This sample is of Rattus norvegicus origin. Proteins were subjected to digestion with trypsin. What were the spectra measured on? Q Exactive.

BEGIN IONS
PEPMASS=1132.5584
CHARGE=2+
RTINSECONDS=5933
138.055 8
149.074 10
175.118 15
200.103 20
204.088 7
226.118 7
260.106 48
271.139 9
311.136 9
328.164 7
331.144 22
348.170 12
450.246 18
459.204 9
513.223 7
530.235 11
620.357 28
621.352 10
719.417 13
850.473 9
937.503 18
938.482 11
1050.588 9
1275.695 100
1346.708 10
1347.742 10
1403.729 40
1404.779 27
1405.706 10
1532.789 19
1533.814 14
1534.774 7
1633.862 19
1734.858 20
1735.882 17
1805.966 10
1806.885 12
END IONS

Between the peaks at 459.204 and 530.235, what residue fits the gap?
The peaks are 71.031 apart, matching alanine (A) with residue mass 71.037.

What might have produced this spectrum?
1. MQAQATTEGAPQLSMVGLFQR | 99%

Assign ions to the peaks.
175.118 is y1 | 200.103 is internal-QA | 226.118 is internal-PQ | 260.106 is b2 | 271.139 is internal-AQA | 328.164 is internal-QAQ | 331.144 is b3 | 450.246 is y3 | 459.204 is b4 | 530.235 is b5 | 620.357 is y5 | 719.417 is y6 | 850.473 is y7 | 937.503 is y8 | 1050.588 is y9 | 1275.695 is y11 | 1346.708 is y12 | 1403.729 is y13 | 1532.789 is y14 | 1633.862 is y15 | 1734.858 is y16

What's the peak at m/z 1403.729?
Ion: y13. m/z: 1403.729. Corresponds to the last 13 residues (GAPQLSMVGLFQR), charge 1+.

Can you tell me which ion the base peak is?
That's y11 at m/z 1275.695, in other words the last 11 residues (PQLSMVGLFQR), charge 1+.

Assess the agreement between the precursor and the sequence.
The calculated m/z equals 1132.5617; accordingly, the error equals -2.9 ppm.